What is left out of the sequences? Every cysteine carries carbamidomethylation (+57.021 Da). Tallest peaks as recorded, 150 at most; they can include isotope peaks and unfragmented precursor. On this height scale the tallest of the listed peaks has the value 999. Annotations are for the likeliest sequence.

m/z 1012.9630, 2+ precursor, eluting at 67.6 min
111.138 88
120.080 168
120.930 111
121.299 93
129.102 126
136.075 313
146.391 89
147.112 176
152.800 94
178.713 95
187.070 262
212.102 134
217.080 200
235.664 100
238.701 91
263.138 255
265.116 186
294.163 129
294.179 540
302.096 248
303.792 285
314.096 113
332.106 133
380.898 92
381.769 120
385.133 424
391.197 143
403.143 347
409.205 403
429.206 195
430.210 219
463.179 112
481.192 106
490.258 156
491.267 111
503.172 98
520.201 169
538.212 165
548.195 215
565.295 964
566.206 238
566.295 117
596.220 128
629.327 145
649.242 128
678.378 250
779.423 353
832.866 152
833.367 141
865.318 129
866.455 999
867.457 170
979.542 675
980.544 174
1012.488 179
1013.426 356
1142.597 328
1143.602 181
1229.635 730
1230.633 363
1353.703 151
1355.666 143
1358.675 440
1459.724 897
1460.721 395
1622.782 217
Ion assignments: 120.08 imm F, 129.10 y1-H2O+, 136.08 imm Y, 147.11 y1+, 187.07 b2+, 217.08 internal DT, 265.12 internal TY, 294.18 y2+, 302.10 b3+, 314.10 internal DDT-H2O, 332.11 internal DDT, 385.13 b4-H2O+, 391.20 y3-H2O+, 403.14 b4+, 409.21 y3+, 481.19 internal DTYT, 490.26 y4-H2O+, 538.21 a5+, 548.20 b5-H2O+, 565.30 y5+, 566.21 b5+, 566.30 y5+ isotope, 649.24 b6-H2O+, 678.38 y6+, 779.42 y7+, 865.32 b8-H2O+, 866.46 y8+, 867.46 y8+ isotope, 979.54 y9+, 980.54 y9+ isotope, 1142.60 y10+, 1143.60 y10+ isotope, 1229.64 y11+, 1230.63 y11+ isotope, 1358.68 y12+, 1459.72 y13+, 1460.72 y13+ isotope, 1622.78 y14+
Candidate peptides:
1) ADDTYTESYISTIGVDFK | firm, 99%
Chemical formula: C90H133N19O34
Calculated monoisotopic mass: 2023.9262 Da
Precursor error: -7.3 ppm
Bond coverage: 15 of 17
From protein: Ras-related protein Rab-1A (LOC116302738, A0A6P8ILU8)
Position in protein: 32-49
Neutral mass: 2023.911 Da
Peptide ends: one end was not made by the enzyme

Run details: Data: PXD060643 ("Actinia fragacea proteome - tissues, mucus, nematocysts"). Origin (species): Actinia fragacea. Recorded for this sample: extract: SDT buffer protein extract, trypsin digest. Protease used: trypsin. Measured on Q Exactive HF (HCD).